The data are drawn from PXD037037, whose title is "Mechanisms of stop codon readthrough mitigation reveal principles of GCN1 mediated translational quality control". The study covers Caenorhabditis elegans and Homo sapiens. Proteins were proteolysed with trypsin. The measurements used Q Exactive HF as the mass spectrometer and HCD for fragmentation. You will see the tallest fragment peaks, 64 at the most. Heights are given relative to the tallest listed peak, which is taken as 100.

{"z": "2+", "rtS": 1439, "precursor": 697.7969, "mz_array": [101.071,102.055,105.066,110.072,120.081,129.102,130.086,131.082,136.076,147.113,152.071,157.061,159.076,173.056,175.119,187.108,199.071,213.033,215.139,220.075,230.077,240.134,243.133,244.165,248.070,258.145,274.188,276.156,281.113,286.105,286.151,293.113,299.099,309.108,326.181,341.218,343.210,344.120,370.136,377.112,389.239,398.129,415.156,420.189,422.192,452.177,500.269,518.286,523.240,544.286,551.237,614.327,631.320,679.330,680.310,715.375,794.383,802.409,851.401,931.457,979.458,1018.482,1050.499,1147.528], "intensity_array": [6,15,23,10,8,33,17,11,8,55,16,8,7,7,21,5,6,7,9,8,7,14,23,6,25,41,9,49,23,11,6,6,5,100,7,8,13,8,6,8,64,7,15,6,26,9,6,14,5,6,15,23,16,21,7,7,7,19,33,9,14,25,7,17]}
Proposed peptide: SC[Carbamidomethyl]ESESTPNEVR, firm, 99%
Modified residues: carbamidomethylation on C2
Formula: C53H87N17O25S
Matched intensity: 18%
Backbone bonds with an ion: 8 of 11
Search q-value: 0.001
Protein match: VASt domain-containing protein (CELE_ZC328.3, H2L0J6)
Assignments: [(102.055, "imm(E)"), (175.119, "y1+"), (220.075, "a2+"), (248.070, "b2+"), (274.188, "y2+"), (377.112, "b3+"), (614.327, "y5+"), (715.375, "y6+"), (802.409, "y7+"), (931.457, "y8+"), (1018.482, "y9+"), (1147.528, "y10+")]